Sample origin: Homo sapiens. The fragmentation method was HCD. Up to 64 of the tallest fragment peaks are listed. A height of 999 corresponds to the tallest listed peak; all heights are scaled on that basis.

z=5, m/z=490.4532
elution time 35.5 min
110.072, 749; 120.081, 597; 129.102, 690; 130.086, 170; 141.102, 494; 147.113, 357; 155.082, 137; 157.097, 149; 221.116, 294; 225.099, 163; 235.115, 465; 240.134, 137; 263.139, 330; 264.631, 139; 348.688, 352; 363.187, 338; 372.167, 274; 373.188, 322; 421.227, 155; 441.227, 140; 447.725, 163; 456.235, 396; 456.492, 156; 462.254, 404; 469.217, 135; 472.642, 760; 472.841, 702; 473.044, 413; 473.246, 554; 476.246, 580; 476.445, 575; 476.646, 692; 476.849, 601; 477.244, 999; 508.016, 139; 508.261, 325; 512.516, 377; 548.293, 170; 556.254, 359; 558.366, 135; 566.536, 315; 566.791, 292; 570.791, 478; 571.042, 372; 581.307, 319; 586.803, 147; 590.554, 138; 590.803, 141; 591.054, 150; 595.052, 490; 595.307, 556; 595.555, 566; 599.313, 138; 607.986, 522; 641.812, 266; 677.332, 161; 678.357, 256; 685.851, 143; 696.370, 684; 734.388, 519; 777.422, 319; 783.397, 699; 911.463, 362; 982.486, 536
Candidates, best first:
  APSFHSPEKPGAFLAQSPHVSEK, confident, 99%
Modifications: none | Elemental formula: C111H166N30O33 | Monoisotopic mass: 2447.2234 Da | Bonds covered: 13 of 22 | Order taken from the database: P2-S6, P7-K9, G11-F13, S21-E22
Matched peaks: imm H (110.072), imm F (120.081), y1-H2O (129.102), y1-NH3 (130.086), a2 (141.102), y1 (147.113), y6^2+ (348.688), y3 (363.187), internal SFH (372.167), internal PGAF (373.188), y8-NH3^2+ (447.725), y8^2+ (456.235), y4 (462.254), internal PSFH (469.217), y22^5+ (476.246), y22^5+ iso1 (476.445), y22^5+ iso2 (476.646), y22^5+ iso3 (476.849), y10^2+ (548.293), internal PSFHS (556.254), y5-H2O (581.307), y5 (599.313), y17^3+ (607.986), b13^2+ (677.332), y6-H2O (678.357), y13^2+ (685.851), y6 (696.370), y14^2+ (734.388), y7 (783.397), y8 (911.463), y9 (982.486)